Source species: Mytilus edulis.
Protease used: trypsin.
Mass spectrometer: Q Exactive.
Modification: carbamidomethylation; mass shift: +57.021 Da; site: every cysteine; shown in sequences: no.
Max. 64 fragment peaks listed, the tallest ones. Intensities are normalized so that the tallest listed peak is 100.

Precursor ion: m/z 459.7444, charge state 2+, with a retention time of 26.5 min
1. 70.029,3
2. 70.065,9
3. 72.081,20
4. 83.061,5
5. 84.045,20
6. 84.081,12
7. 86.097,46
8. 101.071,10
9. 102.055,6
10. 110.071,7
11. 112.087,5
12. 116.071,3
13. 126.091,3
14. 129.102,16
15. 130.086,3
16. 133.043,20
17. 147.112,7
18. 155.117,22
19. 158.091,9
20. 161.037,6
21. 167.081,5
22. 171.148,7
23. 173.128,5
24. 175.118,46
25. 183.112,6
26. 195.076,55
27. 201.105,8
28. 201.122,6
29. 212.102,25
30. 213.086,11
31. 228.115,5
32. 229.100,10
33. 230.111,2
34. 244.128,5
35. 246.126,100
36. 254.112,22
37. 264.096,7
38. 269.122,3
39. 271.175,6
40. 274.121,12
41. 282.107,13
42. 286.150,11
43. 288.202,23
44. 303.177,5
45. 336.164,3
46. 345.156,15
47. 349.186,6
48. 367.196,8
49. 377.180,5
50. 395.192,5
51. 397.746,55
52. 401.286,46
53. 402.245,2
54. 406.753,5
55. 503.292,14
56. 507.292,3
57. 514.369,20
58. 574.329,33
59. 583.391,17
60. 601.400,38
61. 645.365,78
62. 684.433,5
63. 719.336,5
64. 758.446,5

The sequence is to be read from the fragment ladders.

The precursor is at m/z 459.7444, its charge is 2+, and its neutral mass is 917.474 Da.

From the C-terminus, the y series, with water plus one proton (19.018) as its origin:
y1 175.118: +156.100 = R
y2 303.177: +128.059 = Q
y3 402.245: +99.068 = V
y4 503.292: +101.047 = T
y5 574.329: +71.037 = A
y6 645.365: +71.036 = A
y7 758.446: +113.081 = L/I
From: last y ion; to: whole peptide (MH+); difference: 160.04 = C(+57.02)

b series, N-terminal end first, starting from the mass of a proton (1.007):
b2 274.121: +273.114 = possibly C(+57.02) + L/I, or S + W (order not shown)
b3 345.156: +71.035 = A

The matched sequence, CLAATVQR, has a theoretical mass of 917.475 Da. The masses do not tell L from I, so that choice is not read from the ladders.

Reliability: confident
Matched peaks:
| m/z | ion |
|---|---|
| 175.118 | y_1 |
| 303.177 | y_2 |
| 402.245 | y_3 |
| 503.292 | y_4 |
| 574.329 | y_5 |
| 645.365 | y_6 |
| 758.446 | y_7 |
| 274.121 | b_2 |
| 345.156 | b_3 |
| 158.091 | y_1-NH3 |
| 286.150 | y_2-NH3 |
| 133.043 | a_1 |
| 246.126 | a_2 |
| 173.128 | internal TV-CO |
| 183.112 | internal TV-H2O |
| 201.122 | internal TV |
| 244.128 | internal AAT |
| 72.081 | immonium V |
| 84.045 | immonium Q-NH3 |
| 86.097 | immonium L/I |
| 101.071 | immonium Q |
| 112.087 | immonium R-NH3 |